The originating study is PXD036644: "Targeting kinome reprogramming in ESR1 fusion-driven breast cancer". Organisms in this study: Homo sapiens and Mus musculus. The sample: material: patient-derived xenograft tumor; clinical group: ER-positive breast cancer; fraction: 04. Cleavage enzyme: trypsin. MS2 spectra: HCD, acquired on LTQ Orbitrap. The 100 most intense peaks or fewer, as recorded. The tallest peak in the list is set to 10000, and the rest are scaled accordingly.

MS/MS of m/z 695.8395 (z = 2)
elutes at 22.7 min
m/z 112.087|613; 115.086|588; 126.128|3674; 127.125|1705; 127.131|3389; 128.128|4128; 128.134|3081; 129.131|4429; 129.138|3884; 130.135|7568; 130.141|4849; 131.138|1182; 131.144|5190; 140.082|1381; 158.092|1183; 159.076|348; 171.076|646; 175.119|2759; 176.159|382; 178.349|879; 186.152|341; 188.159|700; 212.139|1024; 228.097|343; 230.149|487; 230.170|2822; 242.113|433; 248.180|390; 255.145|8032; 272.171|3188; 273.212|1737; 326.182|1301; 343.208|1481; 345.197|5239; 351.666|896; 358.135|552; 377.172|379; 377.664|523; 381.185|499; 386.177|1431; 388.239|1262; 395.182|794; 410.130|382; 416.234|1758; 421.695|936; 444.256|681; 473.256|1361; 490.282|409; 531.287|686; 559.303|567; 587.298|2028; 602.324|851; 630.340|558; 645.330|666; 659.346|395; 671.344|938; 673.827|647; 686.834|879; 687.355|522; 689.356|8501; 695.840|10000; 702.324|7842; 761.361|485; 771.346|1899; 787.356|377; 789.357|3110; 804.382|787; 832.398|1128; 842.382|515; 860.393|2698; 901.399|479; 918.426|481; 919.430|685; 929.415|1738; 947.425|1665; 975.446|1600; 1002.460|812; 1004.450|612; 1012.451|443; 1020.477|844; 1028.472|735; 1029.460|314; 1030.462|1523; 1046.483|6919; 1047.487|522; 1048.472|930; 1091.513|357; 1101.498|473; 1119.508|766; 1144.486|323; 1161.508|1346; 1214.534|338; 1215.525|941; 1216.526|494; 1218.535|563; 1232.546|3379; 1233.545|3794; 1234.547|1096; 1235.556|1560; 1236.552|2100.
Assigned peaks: 175.119 (y1 +R), 272.171 (y2 +P), 343.208 (y3 +A), 444.256 (y4 +T), 531.287 (y5 +S), 602.324 (y6 +A), 689.356 (y7 +S), 804.382 (y8 +D), 918.426 (y9 +N), 975.446 (y10 +G), 1046.483 (y11 +A), 345.197 (b1 +[TMT6plex]-D), 416.234 (b2 +A), 473.256 (b3 +G), 587.298 (b4 +N), 702.324 (b5 +D), 789.357 (b6 +S), 860.393 (b7 +A), 947.425 (b8 +S), 1048.472 (b9 +T), 1119.508 (b10 +A), 158.092 (y1-NH3), 255.145 (y2-NH3), 326.182 (y3-NH3), 671.344 (y7-H2O), 787.356 (y8-NH3), 901.399 (y9-NH3), 1028.472 (y11-H2O), 1029.460 (y11-NH3), 771.346 (b6-H2O), 842.382 (b7-H2O), 929.415 (b8-H2O), 1030.462 (b9-H2O), 1101.498 (b10-H2O), 388.239 (a2), 559.303 (a4), 761.361 (a6), 832.398 (a7), 919.430 (a8), 1020.477 (a9), 1091.513 (a10), 686.834 (precursor-H2O++), 695.840 (precursor++), 159.076 (int. SA), 358.135 (int. AGND), 112.087 (R-NH3 immonium), 230.170 (cleaved tag), 126.128 (tag reporter), 127.125 (tag reporter), 127.131 (tag reporter), 128.128 (tag reporter), 128.134 (tag reporter), 129.131 (tag reporter), 129.138 (tag reporter), 130.135 (tag reporter), 130.141 (tag reporter), 131.138 (tag reporter), 131.144 (tag reporter), 1047.487 (y11 isotope)
ID: [TMT6plex]-DAGNDSASTAPR
Assignment confidence: 99%
Modified residues: a TMT 6/10/11-plex tag on the N-terminus; Formula: C52[13C]4H92N17[15N]O23; Calculated monoisotopic mass: 1389.6687 Da; Error: -3.1 ppm; Matched intensity: 79%; Backbone bonds with an ion: 11 of 11; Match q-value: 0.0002; Precursor neutral mass: 1389.664 Da